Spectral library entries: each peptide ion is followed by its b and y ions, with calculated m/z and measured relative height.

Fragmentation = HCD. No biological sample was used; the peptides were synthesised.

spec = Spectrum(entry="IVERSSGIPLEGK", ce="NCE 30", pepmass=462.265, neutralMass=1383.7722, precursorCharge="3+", data=[
    (147.113,0.06,"y1"),
    (204.134,0.28,"y2"),
    (213.160,0.07,"b2"),
    (272.160,0.52,"y5^2+"),
    (333.177,0.22,"y3"),
    (336.687,0.01,"b6^2+"),
    (342.202,0.01,"b3"),
    (365.198,0.02,"b7^2+"),
    (444.245,0.01,"y9^2+"),
    (446.261,0.18,"y4"),
    (470.267,0.01,"b9^2+"),
    (498.303,0.02,"b4"),
    (522.296,0.04,"y10^2+"),
    (543.314,0.84,"y5"),
    (585.336,0.01,"b5"),
    (586.817,0.54,"y11^2+"),
    (636.351,0.64,"y12^2+"),
    (656.398,0.01,"y6"),
    (672.367,0.01,"b6"),
    (713.419,0.02,"y7"),
    (729.389,1.00,"b7"),
    (800.451,0.01,"y8"),
    (842.473,0.20,"b8"),
    (887.483,0.01,"y9"),
    (939.526,0.03,"b9")
])

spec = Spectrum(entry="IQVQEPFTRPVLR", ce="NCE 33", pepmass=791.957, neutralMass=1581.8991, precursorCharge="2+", data=[
    (175.119,0.74,"y1"),
    (242.150,1.00,"b2"),
    (288.203,0.04,"y2"),
    (341.218,0.24,"b3"),
    (387.271,0.02,"y3"),
    (469.277,0.07,"b4"),
    (484.324,0.34,"y4"),
    (493.301,0.75,"y8^2+"),
    (557.822,0.04,"y9^2+"),
    (598.320,0.10,"b5"),
    (621.851,0.08,"y10^2+"),
    (640.425,0.02,"y5"),
    (671.385,0.18,"y11^2+"),
    (735.415,0.12,"y12^2+"),
    (842.441,0.01,"b7"),
    (985.594,0.16,"y8"),
    (1099.589,0.09,"b9"),
    (1114.637,0.05,"y9"),
    (1242.695,0.04,"y10"),
    (1295.711,0.02,"b11"),
    (1341.764,0.04,"y11"),
    (1408.795,0.12,"b12")
])

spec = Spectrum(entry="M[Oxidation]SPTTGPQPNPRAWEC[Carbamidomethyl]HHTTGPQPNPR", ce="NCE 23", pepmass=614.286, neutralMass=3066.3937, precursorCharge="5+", data=[
    (175.119,0.01,"y1"),
    (235.075,0.25,"b2"),
    (242.137,0.22,"y4^2+"),
    (272.172,0.06,"y2"),
    (332.127,0.01,"b3"),
    (354.693,0.03,"y6^2+"),
    (383.204,0.01,"y7^2+"),
    (386.215,0.03,"y3"),
    (433.175,0.02,"b4"),
    (483.267,1.00,"y4"),
    (534.223,0.03,"b5"),
    (552.781,0.01,"y10^2+"),
    (591.244,0.12,"b6"),
    (621.310,0.01,"y11^2+"),
    (680.990,0.02,"y17^3+"),
    (688.297,0.01,"b7"),
    (708.379,0.01,"y6"),
    (719.005,0.02,"y18^3+"),
    (751.356,0.45,"y19^3+"),
    (765.400,0.01,"y7"),
    (769.364,0.01,"b14^2+"),
    (787.348,0.07,"b21^3+"),
    (794.042,0.02,"y20^3+"),
    (816.356,0.02,"b8"),
    (819.699,0.02,"b22^3+"),
    (826.393,0.03,"y21^3+"),
    (845.400,0.01,"y22^3+"),
    (862.385,0.04,"b23^3+"),
    (879.083,0.01,"y23^3+"),
    (912.765,0.01,"y24^3+"),
    (1027.451,0.01,"b10")
])

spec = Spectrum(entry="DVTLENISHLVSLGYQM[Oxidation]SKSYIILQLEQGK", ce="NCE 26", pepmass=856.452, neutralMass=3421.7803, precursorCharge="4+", data=[
    (147.113,0.26,"y1"),
    (204.134,0.32,"y2"),
    (215.103,0.69,"b2"),
    (316.150,0.35,"b3"),
    (332.193,0.23,"y3"),
    (408.235,0.23,"y7^2+"),
    (461.235,0.52,"y4"),
    (464.777,0.13,"y8^2+"),
    (505.251,0.13,"b9^2+"),
    (561.793,0.10,"b10^2+"),
    (574.320,0.63,"y5"),
    (611.327,0.15,"b11^2+"),
    (654.843,0.17,"b12^2+"),
    (702.378,1.00,"y6"),
    (785.404,0.16,"b7"),
    (815.462,0.88,"y7"),
    (827.448,0.20,"y14^2+"),
    (832.421,0.22,"b22^3+"),
    (851.124,0.67,"y22^3+"),
    (928.546,0.57,"y8"),
    (950.497,0.21,"b25^3+"),
    (973.009,0.20,"y16^2+"),
    (998.858,0.48,"y26^3+"),
    (1001.519,0.81,"y17^2+"),
    (1036.553,0.52,"y27^3+"),
    (1070.236,0.85,"y28^3+"),
    (1101.577,0.83,"y19^2+"),
    (1122.579,0.28,"b10"),
    (1191.586,0.37,"b21^2+"),
    (1221.647,0.25,"b11"),
    (1248.128,0.32,"b22^2+"),
    (1304.670,0.25,"b23^2+")
])

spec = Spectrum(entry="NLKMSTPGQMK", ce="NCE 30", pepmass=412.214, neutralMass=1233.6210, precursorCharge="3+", data=[
    (147.113,0.26,"y1"),
    (228.134,0.09,"b2"),
    (278.153,0.11,"y2"),
    (280.647,0.63,"y5^2+"),
    (338.178,0.03,"b6^2+"),
    (406.212,0.10,"y3"),
    (463.233,0.46,"y4"),
    (487.270,0.11,"b4"),
    (560.286,1.00,"y5"),
    (574.302,0.10,"b5"),
    (675.349,0.05,"b6")
])